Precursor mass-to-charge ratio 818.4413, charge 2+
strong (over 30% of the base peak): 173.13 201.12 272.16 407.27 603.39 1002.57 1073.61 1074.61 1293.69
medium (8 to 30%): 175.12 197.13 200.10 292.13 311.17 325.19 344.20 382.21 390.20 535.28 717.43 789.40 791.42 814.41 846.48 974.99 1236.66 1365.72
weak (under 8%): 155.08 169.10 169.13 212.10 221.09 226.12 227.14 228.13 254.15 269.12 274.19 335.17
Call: SLAAGYAGVENPVFLK (confidence 99%)
Mods: none
Theoretical neutral mass: 1634.8668 Da
Precursor mass error: +0.8 ppm
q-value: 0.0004
Protein: NAD(P) transhydrogenase, mitochondrial (THAPSDRAFT_8524, B8C9R3)
Precursor neutral mass: 1634.868 Da
Assigned peaks: internal PV-CO = 169.13; a2 = 173.13; internal PV = 197.13; internal AAG = 200.10; b2 = 201.12; internal NP = 212.10; internal GY = 221.09; internal AGV = 228.13; b3-H2O = 254.15; b3 = 272.16; internal AGY = 292.13; internal NPV = 311.17; b4-H2O = 325.19; internal PVF = 344.20; b5-H2O = 382.21; y3 = 407.27; y5 = 603.39; y6 = 717.43; y7 = 846.48; y9 = 1002.57; y10 = 1073.61; y10+i = 1074.61; y11 = 1236.66; y12 = 1293.69

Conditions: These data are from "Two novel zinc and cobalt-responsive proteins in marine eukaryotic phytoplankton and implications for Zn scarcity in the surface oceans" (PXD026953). Experimental condition: organism: Thalassiosira pseudonana; strain: CCMP1335; material: whole cells; treatment: cobalt added (no zinc); time: log phase; medium: EDTA-buffered trace metal seawater medium. The proteins had been digested by trypsin. The instrument was Q Exactive.